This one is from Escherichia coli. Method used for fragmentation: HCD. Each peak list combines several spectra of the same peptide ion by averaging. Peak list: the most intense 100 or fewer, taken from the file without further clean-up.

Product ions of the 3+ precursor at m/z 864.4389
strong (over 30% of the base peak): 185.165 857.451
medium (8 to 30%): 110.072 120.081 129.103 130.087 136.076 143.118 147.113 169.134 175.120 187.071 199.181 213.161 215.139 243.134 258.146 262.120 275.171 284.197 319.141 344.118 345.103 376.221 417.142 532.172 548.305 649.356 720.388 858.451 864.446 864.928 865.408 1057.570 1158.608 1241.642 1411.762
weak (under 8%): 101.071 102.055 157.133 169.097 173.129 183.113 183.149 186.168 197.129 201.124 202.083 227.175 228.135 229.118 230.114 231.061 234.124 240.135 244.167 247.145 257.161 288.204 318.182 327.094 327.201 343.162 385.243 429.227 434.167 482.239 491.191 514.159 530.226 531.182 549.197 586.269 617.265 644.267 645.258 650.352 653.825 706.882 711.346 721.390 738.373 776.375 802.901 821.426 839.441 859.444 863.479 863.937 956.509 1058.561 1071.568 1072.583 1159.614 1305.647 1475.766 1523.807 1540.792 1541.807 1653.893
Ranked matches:
#1 VINDNF[+0.9840]GIIEGLM[+15.9949]TTVHATTATQK | confident, 99%
Mods: deamidation on F6 and oxidation on M13
Formula: C112H183N29O39S
Cleavages seen: 15 of 23
Species: Escherichia coli
Order taken from the database: V1-I2, D4-I9, G11-L12, T20-A21
Ions assigned: {"101.071": "immonium Q", "102.055": "immonium E", "110.072": "immonium H", "120.081": "immonium F", "129.103": "y(1)-H2O", "130.087": "y(1)-NH3", "147.113": "y(1)", "173.129": "TV-CO internal", "183.113": "TV-H2O internal", "185.165": "a(2)", "186.168": "a(2) M+1", "187.071": "EG internal", "199.181": "II-CO internal", "201.124": "TV internal", "213.161": "b(2)", "215.139": "IE-CO internal", "227.175": "II internal", "228.135": "IN internal", "230.114": "TQ internal", "243.134": "IE internal", "257.161": "y(2)-H2O", "258.146": "y(2)-NH3", "275.171": "y(2)", "284.197": "GII internal", "327.201": "b(3)", "343.162": "IND internal", "344.118": "NDN internal", "376.221": "y(3)", "429.227": "y(8)²⁺", "548.305": "y(5)", "649.356": "y(6)", "650.352": "y(6) M+1", "720.388": "y(7)", "721.390": "y(7) M+1", "738.373": "y(14)²⁺", "802.901": "y(15)²⁺", "839.441": "y(8)-H2O", "857.451": "y(8)", "858.451": "y(8) M+1", "859.444": "y(8) M+2", "864.446": "precursor³⁺", "956.509": "y(9)", "1057.570": "y(10)", "1058.561": "y(10) M+1", "1158.608": "y(11)", "1159.614": "y(11) M+1", "1241.642": "y(12)-CH4SO", "1305.647": "y(12)", "1411.762": "y(14)-CH4SO", "1475.766": "y(14)", "1540.792": "y(15)-CH4SO", "1541.807": "y(15)-CH4SO M+1", "1653.893": "y(16)-CH4SO"}